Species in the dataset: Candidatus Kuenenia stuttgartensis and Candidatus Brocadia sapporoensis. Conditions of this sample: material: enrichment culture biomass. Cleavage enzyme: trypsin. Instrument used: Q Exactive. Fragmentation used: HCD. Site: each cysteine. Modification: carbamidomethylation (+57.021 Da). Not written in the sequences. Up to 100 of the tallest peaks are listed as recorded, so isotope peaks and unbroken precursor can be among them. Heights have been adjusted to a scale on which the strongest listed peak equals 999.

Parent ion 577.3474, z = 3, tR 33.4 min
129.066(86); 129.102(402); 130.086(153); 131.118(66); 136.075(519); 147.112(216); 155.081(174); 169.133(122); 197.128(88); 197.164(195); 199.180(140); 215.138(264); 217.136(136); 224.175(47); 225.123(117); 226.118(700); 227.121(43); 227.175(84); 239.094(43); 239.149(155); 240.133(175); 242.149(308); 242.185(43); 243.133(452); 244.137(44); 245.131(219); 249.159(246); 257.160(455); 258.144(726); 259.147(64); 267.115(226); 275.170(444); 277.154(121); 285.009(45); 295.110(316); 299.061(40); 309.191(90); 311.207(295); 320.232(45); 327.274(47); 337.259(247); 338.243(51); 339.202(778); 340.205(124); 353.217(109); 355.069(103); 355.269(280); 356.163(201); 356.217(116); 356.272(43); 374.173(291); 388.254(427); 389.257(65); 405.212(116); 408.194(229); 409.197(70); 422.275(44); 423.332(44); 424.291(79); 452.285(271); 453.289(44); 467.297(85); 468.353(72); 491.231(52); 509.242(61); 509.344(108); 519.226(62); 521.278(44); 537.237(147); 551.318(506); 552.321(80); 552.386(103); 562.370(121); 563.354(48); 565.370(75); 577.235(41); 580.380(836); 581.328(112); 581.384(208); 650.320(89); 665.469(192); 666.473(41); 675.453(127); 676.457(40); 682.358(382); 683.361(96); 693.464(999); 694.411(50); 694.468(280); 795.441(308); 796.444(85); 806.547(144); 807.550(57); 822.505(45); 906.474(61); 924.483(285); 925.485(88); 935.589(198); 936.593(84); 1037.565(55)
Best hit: KLLPGALIELMYIQK
Confidence: 99%
Modifications: none | Chemical formula: C82H140N18O20S | Mass error: -0.5 ppm | Share of listed intensity explained: 88% | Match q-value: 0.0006 | Precursor neutral mass: 1729.020 Da
Fragment matches: 129.066 is internal GA, 129.102 is y1-H2O, 130.086 is y1-NH3, 136.075 is immonium Y, 147.112 is y1, 155.081 is internal PG, 169.133 is b3-H2O^2+, 199.180 is internal LL-CO, 215.138 is internal IE-CO, 217.136 is internal LM-CO, 224.175 is b2-H2O, 225.123 is internal IE-H2O, 226.118 is internal PGA, 227.121 is internal PGA isotope, 227.175 is internal LL, 242.149 is internal IQ, 242.185 is b2, 243.133 is internal IE, 244.137 is internal IE isotope, 245.131 is internal LM, 249.159 is internal YI-CO, 257.160 is y2-H2O, 258.144 is y2-NH3, 259.147 is y2-NH3 isotope, 267.115 is internal MY-CO, 275.170 is y2, 277.154 is internal YI, 295.110 is internal MY, 327.274 is a3, 337.259 is b3-H2O, 338.243 is b3-NH3, 339.202 is internal LPGA, 340.205 is internal LPGA isotope, 355.269 is b3, 356.163 is internal ELM-H2O, 356.217 is internal LIE, 356.272 is b3 isotope, 374.173 is internal ELM, 388.254 is y3, 389.257 is y3 isotope, 405.212 is internal YIQ, 408.194 is internal LMY, 409.197 is internal LMY isotope, 452.285 is internal PGALI, 453.289 is internal PGALI isotope, 509.344 is b5, 521.278 is internal LMYI, 537.237 is internal ELMY, 551.318 is y4, 552.321 is y4 isotope, 552.386 is a6, 562.370 is b6-H2O, 563.354 is b6-NH3, 580.380 is b6, 581.328 is internal PGALIE, 581.384 is b6 isotope, 665.469 is a7, 666.473 is a7 isotope, 675.453 is b7-H2O, 676.457 is b7-H2O isotope, 682.358 is y5, 683.361 is y5 isotope, 693.464 is b7, 694.468 is b7 isotope, 795.441 is y6, 796.444 is y6 isotope, 806.547 is b8, 807.550 is b8 isotope, 906.474 is y7-H2O, 924.483 is y7, 925.485 is y7 isotope, 935.589 is b9, 936.593 is b9 isotope, 1037.565 is y8